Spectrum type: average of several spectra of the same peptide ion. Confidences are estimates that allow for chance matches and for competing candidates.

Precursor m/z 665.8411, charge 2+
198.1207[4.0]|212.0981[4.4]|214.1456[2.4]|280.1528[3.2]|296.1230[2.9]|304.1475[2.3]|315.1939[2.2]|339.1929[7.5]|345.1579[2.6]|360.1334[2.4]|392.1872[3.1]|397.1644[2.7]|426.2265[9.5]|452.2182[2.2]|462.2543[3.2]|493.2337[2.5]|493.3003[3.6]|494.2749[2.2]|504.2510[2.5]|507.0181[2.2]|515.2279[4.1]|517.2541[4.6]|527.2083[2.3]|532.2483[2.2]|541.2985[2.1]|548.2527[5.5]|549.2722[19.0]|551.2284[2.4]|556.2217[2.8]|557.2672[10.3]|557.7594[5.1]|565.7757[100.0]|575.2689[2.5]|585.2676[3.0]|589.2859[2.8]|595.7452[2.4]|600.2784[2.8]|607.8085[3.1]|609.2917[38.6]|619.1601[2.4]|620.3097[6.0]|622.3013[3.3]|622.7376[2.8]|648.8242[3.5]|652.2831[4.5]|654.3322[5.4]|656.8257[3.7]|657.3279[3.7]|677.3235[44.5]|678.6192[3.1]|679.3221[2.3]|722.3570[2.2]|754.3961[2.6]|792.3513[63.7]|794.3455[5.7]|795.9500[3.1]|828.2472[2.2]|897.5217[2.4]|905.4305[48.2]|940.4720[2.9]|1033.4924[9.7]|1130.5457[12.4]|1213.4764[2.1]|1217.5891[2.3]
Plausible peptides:
1) LSPQIDGAPNYR - near certain
Modifications: none | Theoretical neutral mass: 1329.6677 Da | Share of listed intensity explained: 77% | Backbone bonds with an ion: 9 of 11 | Residues the ladder does not order: N10-R12
Assignments:
mz,ion
212.0981,int(PN)
339.1929,int(PQI)
426.2265,b(4)
452.2182,y(3)
517.2541,y(9)++
532.2483,y(4)-NH3
549.2722,y(4)
557.2672,y(10)-NH3++
557.7594,y(10)-NH3++ M+1
565.7757,y(10)++
600.2784,y(11)-H2O++
609.2917,y(11)++
620.3097,y(5)
654.3322,b(6)
656.8257,precursor-H2O++
657.3279,precursor-NH3++
677.3235,y(6)
792.3513,y(7)
905.4305,y(8)
1033.4924,y(9)
1130.5457,y(10)
1217.5891,y(11)

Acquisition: organism=Zea mays. Fragmentation mode: CID.